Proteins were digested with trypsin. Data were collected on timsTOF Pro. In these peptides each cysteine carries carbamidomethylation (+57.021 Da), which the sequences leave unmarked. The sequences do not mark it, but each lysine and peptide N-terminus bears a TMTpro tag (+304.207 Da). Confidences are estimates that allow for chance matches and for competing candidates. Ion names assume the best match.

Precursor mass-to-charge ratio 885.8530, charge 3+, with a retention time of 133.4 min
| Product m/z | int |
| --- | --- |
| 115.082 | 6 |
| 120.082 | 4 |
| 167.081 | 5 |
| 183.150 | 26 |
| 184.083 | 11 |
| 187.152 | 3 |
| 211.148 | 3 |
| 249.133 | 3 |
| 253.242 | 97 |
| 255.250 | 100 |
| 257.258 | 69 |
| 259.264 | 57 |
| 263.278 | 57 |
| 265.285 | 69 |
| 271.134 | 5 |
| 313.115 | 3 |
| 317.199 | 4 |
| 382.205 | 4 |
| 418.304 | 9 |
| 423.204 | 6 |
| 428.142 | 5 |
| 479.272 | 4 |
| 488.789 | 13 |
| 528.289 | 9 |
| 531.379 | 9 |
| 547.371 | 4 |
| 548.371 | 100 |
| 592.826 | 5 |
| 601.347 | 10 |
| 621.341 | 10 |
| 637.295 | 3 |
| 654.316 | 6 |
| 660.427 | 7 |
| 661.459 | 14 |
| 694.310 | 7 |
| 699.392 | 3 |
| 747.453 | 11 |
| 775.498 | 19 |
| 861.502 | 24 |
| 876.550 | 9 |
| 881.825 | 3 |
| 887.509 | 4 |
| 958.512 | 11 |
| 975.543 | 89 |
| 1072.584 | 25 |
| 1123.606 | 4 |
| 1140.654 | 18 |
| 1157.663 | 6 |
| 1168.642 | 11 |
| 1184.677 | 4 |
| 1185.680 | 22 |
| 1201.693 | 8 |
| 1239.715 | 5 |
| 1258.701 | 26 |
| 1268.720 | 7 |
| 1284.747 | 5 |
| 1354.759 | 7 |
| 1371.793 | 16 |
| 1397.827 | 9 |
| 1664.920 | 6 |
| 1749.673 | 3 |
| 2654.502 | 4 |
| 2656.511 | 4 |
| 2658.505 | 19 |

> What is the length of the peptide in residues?
Residues: 19.

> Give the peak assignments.
- 548.371: y2
- 661.459: y3
- 775.498: y4
- 876.550: y5
- 1201.693: y8
- 601.347: y8^2
- 1258.701: y9
- 1371.793: y10
- 418.304: b1
- 531.379: b2
- 660.427: b3
- 747.453: b4
- 861.502: b5
- 975.543: b6
- 1072.584: b7
- 1185.680: b8
- 1284.747: b9
- 1397.827: b10
- 1184.677: y8-NH3
- 592.826: y8-NH3^2
- 621.341: y9-NH3^2
- 1354.759: y10-NH3
- 958.512: b6-NH3
- 1168.642: b8-NH3
- 654.316: int PNNTNL

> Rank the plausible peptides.
LIESNNPIVLGPNNTNLPK, 0.99

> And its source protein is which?
Importin-5 (Ipo5, A0A9J7F3T2), residues 991 to 1009 (not unique: other genes encoding it, 2).